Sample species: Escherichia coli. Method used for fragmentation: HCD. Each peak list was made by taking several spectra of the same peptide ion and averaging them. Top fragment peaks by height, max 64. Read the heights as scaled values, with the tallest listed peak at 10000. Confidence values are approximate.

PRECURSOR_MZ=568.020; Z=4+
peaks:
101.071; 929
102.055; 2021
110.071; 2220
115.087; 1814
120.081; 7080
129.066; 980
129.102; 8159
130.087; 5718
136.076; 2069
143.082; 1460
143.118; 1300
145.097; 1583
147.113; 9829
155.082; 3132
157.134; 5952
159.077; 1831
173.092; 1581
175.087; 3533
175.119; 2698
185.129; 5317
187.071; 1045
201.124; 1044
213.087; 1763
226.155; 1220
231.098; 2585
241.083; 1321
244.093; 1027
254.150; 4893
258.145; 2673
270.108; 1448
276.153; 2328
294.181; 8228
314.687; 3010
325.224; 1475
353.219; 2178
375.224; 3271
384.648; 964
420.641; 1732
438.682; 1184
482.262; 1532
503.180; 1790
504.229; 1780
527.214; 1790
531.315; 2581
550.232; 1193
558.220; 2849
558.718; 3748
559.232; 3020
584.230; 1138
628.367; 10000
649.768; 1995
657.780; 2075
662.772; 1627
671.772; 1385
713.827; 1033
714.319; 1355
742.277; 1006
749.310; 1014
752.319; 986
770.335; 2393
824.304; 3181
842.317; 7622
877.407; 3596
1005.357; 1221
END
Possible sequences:
1. IAAGDTSNLGDTSTLADPGVVEK, carrying a potassium ion in place of a proton (+37.956 Da) at an undetermined site (0.90)
Source protein: Acetyl-coenzyme A synthetase (acs, P27550)
Annotated peaks: 102.06 -> imm(E) | 129.10 -> y1-H2O | 130.09 -> y1-NH3 | 147.11 -> y1 | 157.13 -> a2 | 185.13 -> b2 | 254.15 -> internal-PGV | 258.15 -> y2-H2O | 270.11 -> internal-DPG | 276.15 -> y2 | 314.69 -> y6²⁺ | 353.22 -> internal-PGVV | 375.22 -> y3 | 482.26 -> internal-PGVVE | 504.23 -> y20⁴⁺ | 531.32 -> y5 | 628.37 -> y6